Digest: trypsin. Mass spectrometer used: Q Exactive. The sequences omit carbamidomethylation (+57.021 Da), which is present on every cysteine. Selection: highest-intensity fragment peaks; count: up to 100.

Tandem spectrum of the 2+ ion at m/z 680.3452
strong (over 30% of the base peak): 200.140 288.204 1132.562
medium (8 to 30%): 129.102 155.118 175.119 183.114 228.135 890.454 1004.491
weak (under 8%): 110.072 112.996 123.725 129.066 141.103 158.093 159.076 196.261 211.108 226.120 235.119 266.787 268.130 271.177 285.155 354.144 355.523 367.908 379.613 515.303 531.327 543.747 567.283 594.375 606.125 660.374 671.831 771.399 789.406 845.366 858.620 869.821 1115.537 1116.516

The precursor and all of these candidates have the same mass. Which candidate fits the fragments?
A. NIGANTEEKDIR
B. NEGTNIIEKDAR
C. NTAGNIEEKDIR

NIGANTEEKDIR (A). Matches (b and y ions) = 10 for A, 1 for B and 5 for C.

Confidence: very strong
Marked peaks: 129.066 (internal GA), 158.093 (y1-NH3), 175.119 (y1), 200.140 (a2), 211.108 (b2-NH3), 228.135 (b2), 268.130 (b3-NH3), 271.177 (y2-NH3), 285.155 (b3), 288.204 (y2), 531.327 (y4), 660.374 (y5), 671.831 (precursor-NH3++), 771.399 (y6-H2O), 789.406 (y6), 890.454 (y7), 1004.491 (y8), 1115.537 (y10-NH3), 1132.562 (y10)